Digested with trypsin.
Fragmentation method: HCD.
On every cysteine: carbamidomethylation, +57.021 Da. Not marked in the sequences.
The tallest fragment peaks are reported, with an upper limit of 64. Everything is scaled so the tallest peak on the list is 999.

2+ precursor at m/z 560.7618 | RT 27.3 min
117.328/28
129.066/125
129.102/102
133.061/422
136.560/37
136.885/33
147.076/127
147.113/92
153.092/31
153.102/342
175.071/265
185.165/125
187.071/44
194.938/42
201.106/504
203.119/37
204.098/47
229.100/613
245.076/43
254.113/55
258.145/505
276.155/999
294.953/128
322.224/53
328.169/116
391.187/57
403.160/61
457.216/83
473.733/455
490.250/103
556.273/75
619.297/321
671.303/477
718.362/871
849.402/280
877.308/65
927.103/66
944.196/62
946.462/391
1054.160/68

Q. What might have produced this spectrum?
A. SSPMVQ[Deamidated]VDEK, 99%

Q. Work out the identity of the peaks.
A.
mz,ion
276.155,y2+
718.362,y6+
229.100,int. PM
258.145,y2-H2O+
201.106,int. PM-CO
671.303,int. PMVQ[Deamidated]VD
473.733,y8++
946.462,y8+
619.297,y5+
849.402,y7+
175.071,b2+
147.076,a2+
328.169,int. PMV
490.250,y4+
129.102,y1-H2O+
147.113,y1+
403.160,b4+
391.187,y3+
254.113,b3-H2O+
245.076,int. DE

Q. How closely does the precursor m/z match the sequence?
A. The error is -2.4 ppm, given a calculated m/z of 560.7632.